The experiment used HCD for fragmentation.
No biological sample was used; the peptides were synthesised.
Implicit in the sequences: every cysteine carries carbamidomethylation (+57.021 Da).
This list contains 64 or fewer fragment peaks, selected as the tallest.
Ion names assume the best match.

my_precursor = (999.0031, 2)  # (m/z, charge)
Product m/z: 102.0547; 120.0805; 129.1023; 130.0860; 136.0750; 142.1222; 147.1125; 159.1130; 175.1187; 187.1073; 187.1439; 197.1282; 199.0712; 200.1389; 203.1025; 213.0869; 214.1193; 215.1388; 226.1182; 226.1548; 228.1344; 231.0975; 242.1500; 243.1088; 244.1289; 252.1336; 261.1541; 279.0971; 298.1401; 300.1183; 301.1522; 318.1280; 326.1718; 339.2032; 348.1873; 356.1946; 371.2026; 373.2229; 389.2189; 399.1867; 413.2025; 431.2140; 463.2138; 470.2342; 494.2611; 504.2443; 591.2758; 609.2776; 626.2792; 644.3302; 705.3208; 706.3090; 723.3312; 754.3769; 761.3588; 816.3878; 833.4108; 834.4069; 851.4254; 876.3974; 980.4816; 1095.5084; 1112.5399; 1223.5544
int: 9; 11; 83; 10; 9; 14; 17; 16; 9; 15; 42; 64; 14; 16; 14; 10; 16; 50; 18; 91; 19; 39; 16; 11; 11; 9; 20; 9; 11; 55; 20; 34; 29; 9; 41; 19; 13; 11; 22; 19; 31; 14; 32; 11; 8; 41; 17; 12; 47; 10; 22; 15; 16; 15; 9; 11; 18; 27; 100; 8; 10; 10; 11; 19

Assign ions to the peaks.
147.1125: y1 +K, 261.1541: y2 +N, 348.1873: y3 +S, 463.2138: y4 +D, 626.2792: y5 +Y, 754.3769: y6 +K, 851.4254: y7 +P, 1112.5399: y9 +NF, 215.1388: b2 +IT, 431.2140: b4 +ES, 644.3302: b6 +VN, 129.1023: y1-H2O, 130.0860: y1-NH3, 244.1289: y2-NH3, 833.4108: y7-H2O, 834.4069: y7-NH3, 980.4816: y8-H2O, 1095.5084: y9-NH3, 197.1282: b2-H2O, 326.1718: b3-H2O, 413.2025: b4-H2O, 187.1439: a2, 159.1130: internal SV-CO, 187.1073: internal SV, 200.1389: internal NL-CO, 203.1025: internal TE-CO, 213.0869: internal TE-H2O, 214.1193: internal VN, 226.1548: internal PK, 228.1344: internal NL, 231.0975: internal TE, 242.1500: internal LQ, 243.1088: internal QN, 279.0971: internal YD, 300.1183: internal TES-H2O, 301.1522: internal SVN, 318.1280: internal TES, 356.1946: internal NLQ, 373.2229: internal FPK, 389.2189: internal PKY, 470.2342: internal NLQN, 504.2443: internal PKYD, 591.2758: internal PKYDS, 705.3208: internal PKYDSN, 102.0547: E immonium, 120.0805: F immonium, 136.0750: Y immonium

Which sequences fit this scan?
  ITESVNLQNFPKYDSNK, firm

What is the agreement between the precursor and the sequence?
Theoretical m/z = 999.0024, thus error = +0.7 ppm.